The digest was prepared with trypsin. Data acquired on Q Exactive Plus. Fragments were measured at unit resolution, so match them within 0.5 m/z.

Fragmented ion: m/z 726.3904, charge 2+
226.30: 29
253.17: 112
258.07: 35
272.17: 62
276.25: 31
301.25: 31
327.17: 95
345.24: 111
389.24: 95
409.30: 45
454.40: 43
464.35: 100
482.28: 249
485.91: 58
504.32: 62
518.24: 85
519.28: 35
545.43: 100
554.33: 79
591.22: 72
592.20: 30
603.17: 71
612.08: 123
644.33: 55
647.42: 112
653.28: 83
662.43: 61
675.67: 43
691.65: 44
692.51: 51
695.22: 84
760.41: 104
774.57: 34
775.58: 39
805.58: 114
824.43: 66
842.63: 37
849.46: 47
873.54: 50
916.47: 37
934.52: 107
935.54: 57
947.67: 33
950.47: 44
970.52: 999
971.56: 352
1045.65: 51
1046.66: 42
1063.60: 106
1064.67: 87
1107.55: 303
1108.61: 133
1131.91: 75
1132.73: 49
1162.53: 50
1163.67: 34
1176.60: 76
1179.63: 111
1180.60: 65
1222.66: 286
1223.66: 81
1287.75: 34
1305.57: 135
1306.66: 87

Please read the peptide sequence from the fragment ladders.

The precursor appears at m/z 726.3904 with charge 2+; its neutral mass is 1450.766 Da.

y series, C-terminal end first, starting from the mass of water plus a proton (19.018):
y2 276.25: +257.23 = a gap that may be A + W, or C(+57.02) + P, or E + K/Q, or R + T (this step gives no order)
y3 389.24: +112.99 = L/I
y4 518.24: +129.00 = E
y5 647.42: +129.18 = E
y6 760.41: +112.99 = L/I
y7 873.54: +113.13 = L/I
y8 970.52: +96.98 = P
y9 1107.55: +137.03 = H
y10 1222.66: +115.11 = D
Last y -> MH+ (whole peptide): 229.11 = a gap that may be D + N, or K/Q + T (this step gives no order)

b ladder, read from the N-terminal end, beginning with a proton (1.007):
b(n) 345.24: +344.23 = unidentified residues
b(n) 482.28: +137.04 = H
b(n) 692.51: +210.23 = a gap that may be L/I + P (this step gives no order)
b(n) 805.58: +113.07 = L/I
b(n) 934.52: +128.94 = E
b(n) 1063.60: +129.08 = E
b(n) 1176.60: +113.00 = L/I
b(n) 1305.57: +128.97 = E
From the end of the b ladder to the whole peptide (MH+, less water): 128.19 = K/Q

Result: <gap 229.11>DHPLLEELE(K/Q), incomplete where a mass is shown. Mass does not tell L from I, so L stands for either.

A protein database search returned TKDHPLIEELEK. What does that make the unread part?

Gap 229.11 -> TK (229.143)
The peptide's calculated mass is 1450.767 Da.

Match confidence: 0.99
Fragment matches: 970.52 -> y8, 971.56 -> y8 isotope, 1107.55 -> y9, 1222.66 -> y10, 482.28 -> b4, 1305.57 -> b11, 1108.61 -> y9 isotope, 612.08 -> y10++, 805.58 -> b7, 647.42 -> y5, 345.24 -> b3, 934.52 -> b8, 1063.60 -> b9, 760.41 -> y6, 545.43 -> y9-H2O++, 464.35 -> b4-H2O, 389.24 -> y3, 327.17 -> b3-H2O, 1064.67 -> b9 isotope, 1306.66 -> b11 isotope, 518.24 -> y4, 653.28 -> b11++, 1223.66 -> y10 isotope, 554.33 -> y9++, 1176.60 -> b10, 485.91 -> y8++, 935.54 -> b8 isotope, 1045.65 -> b9-H2O, 692.51 -> b6, 873.54 -> y7, 454.40 -> a4, 916.47 -> b8-H2O, 519.28 -> y4 isotope, 258.07 -> y2-H2O, 1287.75 -> b11-H2O, 276.25 -> y2